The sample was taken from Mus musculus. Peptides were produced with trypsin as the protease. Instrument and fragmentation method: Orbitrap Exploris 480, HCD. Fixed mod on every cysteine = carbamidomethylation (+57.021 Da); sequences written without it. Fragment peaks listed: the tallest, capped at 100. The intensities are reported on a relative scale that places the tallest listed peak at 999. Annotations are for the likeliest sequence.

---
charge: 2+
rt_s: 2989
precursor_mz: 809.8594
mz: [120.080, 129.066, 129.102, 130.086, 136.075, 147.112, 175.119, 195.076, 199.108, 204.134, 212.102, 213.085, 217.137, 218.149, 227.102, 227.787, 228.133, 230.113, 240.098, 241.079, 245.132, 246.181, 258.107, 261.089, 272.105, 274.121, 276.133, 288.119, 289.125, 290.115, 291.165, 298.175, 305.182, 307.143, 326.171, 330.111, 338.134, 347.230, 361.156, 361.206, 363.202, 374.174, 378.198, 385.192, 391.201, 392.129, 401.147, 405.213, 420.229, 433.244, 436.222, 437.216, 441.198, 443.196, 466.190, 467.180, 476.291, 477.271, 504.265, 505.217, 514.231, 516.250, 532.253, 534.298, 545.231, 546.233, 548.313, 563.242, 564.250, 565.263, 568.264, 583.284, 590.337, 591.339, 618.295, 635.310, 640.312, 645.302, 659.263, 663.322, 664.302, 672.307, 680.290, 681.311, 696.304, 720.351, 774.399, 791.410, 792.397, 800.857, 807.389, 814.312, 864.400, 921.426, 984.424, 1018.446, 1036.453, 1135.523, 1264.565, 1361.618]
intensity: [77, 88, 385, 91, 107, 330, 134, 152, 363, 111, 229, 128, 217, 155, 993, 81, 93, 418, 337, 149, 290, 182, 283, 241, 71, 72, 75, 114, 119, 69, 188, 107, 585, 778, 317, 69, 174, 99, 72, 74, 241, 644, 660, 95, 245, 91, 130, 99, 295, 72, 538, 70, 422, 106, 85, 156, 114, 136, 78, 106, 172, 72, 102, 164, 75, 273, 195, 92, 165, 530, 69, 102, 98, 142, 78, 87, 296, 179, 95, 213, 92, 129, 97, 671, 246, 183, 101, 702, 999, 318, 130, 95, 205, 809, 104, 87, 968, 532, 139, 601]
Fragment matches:
mz,ion
147.112,y1
204.134,y2
291.165,y3
378.198,y4
477.271,y5
663.322,y7
720.351,y8
807.389,y9
864.400,y10
921.426,y11
1036.453,y12
1135.523,y13
568.264,y13++
1264.565,y14
1361.618,y15
681.311,y15++
258.107,b2
129.102,y1-H2O
130.086,y1-NH3
1018.446,y12-H2O
672.307,y15-H2O++
240.098,b2-H2O
241.079,b2-NH3
338.134,b3-NH3
466.190,b4-H2O
467.180,b4-NH3
565.263,b5-H2O
680.290,b6-H2O
230.113,a2
800.857,prec-H2O++
326.171,internal-PEV
441.198,internal-PEVN[+0.9840]
Peptide: QEPEVN[+0.9840]GGSGDAVSSGK (0.99)
Modified residues: deamidation on N6; Chemical formula: C64H103N19O30; Monoisotopic mass: 1617.7118 Da; Mass error: -4.7 ppm; Explained intensity: 42%; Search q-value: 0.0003; Stretches of unproven order: Q1-E2, D11-A12